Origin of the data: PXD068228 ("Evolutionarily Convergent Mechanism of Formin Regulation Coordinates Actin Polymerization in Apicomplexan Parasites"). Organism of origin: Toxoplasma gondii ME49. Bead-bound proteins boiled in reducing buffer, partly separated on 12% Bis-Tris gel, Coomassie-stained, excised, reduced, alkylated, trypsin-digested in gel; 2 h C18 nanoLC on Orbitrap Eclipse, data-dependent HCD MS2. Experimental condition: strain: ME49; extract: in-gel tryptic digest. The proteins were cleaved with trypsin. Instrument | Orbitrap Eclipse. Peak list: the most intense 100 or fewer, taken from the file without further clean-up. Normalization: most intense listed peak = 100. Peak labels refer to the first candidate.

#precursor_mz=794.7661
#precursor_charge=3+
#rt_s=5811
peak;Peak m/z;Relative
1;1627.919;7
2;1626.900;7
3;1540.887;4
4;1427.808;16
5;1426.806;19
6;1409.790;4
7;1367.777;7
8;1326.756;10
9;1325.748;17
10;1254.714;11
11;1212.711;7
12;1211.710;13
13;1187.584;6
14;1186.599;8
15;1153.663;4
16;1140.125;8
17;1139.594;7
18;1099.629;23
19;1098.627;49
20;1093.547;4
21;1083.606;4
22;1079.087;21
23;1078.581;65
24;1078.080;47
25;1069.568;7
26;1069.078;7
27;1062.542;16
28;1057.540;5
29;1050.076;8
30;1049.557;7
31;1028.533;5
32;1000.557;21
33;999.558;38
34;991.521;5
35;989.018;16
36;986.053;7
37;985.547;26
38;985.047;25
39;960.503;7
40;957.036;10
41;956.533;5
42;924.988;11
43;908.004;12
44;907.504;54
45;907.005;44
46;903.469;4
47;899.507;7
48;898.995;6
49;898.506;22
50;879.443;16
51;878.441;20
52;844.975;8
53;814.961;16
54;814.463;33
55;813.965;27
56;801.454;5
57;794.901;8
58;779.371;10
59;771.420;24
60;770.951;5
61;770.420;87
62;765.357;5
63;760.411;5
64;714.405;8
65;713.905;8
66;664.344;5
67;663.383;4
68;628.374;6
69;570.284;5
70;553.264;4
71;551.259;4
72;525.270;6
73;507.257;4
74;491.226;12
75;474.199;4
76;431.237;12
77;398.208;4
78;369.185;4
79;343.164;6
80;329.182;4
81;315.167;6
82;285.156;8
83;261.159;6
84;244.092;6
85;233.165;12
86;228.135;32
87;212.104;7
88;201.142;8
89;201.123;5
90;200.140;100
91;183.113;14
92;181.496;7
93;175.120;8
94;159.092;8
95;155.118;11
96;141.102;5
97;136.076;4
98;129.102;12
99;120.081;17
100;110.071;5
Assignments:
175.120	y1
431.237	y4
770.420	y7
898.506	y8
999.558	y9
1098.627	y10
1211.710	y11
1325.748	y12
663.383	y12^2
1426.806	y13
713.905	y13^2
1626.900	y15
813.965	y15^2
907.005	y16^2
956.533	y17^2
985.047	y18^2
1049.557	y19^2
1078.080	y20^2
228.135	b2
285.156	b3
570.284	b6
1057.540	b10
1409.790	y13-NH3
1069.078	y20-H2O^2
553.264	b6-NH3
200.140	a2
183.113	internal SL-H2O
201.123	internal SL
244.092	internal GEG
329.182	internal LTN
343.164	internal GEGV
159.092	imm. W
201.142	a2 13C
714.405	y13^2 13C
771.420	y7 13C
814.463	y15^2 13C
814.961	y15^2 13C2
899.507	y8 13C
907.504	y16^2 13C
908.004	y16^2 13C2
957.036	y17^2 13C
985.547	y18^2 13C
986.053	y18^2 13C2
1000.557	y9 13C
1078.581	y20^2 13C
1079.087	y20^2 13C2
1099.629	y10 13C
1212.711	y11 13C
1326.756	y12 13C
1427.808	y13 13C
Proposed peptides:
#1 NIGEGVWSLTNIVTKPIEGAQR, probability 0.99
PTMs: none
Mass error: +2.6 ppm
Explained intensity: 73%
Backbone bonds with an ion: 15 of 21
Protein: Chorein N-terminal domain-containing protein (TGME49_291180, S8F0C5)
Position in protein: 5037-5058
Species: Toxoplasma gondii
Precursor neutral mass: 2381.276 Da
Order not shown by the fragments: N1-I2, S8-L9, P16-E18, G19-Q21